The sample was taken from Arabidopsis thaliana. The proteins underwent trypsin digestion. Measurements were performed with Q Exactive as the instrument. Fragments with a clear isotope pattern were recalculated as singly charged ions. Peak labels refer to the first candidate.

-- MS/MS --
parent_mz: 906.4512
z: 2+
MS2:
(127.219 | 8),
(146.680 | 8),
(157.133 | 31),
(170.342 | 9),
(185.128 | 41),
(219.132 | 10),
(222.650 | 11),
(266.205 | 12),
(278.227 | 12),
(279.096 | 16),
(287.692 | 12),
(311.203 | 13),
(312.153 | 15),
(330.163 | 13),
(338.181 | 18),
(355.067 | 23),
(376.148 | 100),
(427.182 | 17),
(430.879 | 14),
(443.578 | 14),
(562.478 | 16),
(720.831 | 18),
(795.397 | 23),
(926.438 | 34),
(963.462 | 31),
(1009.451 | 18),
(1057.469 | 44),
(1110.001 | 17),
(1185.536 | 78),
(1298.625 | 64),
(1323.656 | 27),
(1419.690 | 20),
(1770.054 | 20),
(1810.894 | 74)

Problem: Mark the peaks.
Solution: 338.18 y2 +YR, 795.40 y6, 926.44 y7 +M, 1057.47 y8 +M, 1185.54 y9 +Q, 1298.63 y10 +L, 185.13 b2 +AI, 157.13 a2, 312.15 internal LSE-H2O, 330.16 internal LSE

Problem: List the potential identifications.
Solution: AILSELQMMNTIEYR, probability 99%

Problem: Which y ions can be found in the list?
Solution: y2, y6, y7, y8, y9 and y10.

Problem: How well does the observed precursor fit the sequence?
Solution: Expected m/z 906.4551; deviation -4.4 ppm.

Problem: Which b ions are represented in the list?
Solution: b2.

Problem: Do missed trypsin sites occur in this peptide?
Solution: No missed sites.